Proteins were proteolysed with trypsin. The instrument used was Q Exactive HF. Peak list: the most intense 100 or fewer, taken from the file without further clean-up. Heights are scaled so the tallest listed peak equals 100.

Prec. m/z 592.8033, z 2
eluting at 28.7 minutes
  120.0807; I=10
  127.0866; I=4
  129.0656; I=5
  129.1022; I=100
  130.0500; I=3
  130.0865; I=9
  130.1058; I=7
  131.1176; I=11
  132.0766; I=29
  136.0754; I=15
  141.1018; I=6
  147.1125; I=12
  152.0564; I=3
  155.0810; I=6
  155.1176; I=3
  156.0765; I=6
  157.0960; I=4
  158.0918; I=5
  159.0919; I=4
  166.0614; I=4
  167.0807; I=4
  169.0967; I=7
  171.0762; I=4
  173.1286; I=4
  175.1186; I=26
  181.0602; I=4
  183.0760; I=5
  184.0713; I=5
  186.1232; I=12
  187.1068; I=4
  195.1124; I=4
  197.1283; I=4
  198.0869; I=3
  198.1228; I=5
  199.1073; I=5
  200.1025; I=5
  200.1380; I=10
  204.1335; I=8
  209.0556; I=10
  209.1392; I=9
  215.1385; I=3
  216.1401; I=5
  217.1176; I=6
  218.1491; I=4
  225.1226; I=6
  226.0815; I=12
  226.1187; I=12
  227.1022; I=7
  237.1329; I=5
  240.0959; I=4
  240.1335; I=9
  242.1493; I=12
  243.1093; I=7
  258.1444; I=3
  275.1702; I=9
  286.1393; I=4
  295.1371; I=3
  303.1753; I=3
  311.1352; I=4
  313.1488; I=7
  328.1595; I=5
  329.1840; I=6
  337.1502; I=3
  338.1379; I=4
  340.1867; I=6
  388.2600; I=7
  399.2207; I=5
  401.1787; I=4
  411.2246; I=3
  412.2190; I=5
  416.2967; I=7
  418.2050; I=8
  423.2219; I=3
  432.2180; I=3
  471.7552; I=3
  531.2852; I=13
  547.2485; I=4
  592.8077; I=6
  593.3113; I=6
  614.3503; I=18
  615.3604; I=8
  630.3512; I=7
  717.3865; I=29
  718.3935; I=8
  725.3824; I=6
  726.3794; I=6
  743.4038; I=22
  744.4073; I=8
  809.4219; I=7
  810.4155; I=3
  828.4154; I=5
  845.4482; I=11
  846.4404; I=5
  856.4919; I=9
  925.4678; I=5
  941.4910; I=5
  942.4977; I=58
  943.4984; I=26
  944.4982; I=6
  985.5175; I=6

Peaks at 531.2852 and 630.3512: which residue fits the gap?
The match is valine (V): gap 99.0660, residue mass 99.0684.

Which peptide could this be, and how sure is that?
NQPQSVLNER
P(correct): 99%

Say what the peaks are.
y1-NH3: 158.0918
y1: 175.1186
b2-NH3: 226.0815
b2: 243.1093
int PQS-H2O: 295.1371
int PQS: 313.1488
y3-NH3: 401.1787
int PQSV: 412.2190
y3: 418.2050
y7++: 423.2219
y8++: 471.7552
y4: 531.2852
parent++: 592.8077
parent++ isotope: 593.3113
y5: 630.3512
y6: 717.3865
y6 isotope: 718.3935
y7-NH3: 828.4154
y7: 845.4482
y8-NH3: 925.4678
y8: 942.4977
y8 isotope: 943.4984
y8 2nd isotope: 944.4982
Likely interfering peptide: AKELPDDLKR (2+, m/z 592.84): b2 200.1380, b3 329.1840, y3 416.2967, y6 743.4038, y7 856.4919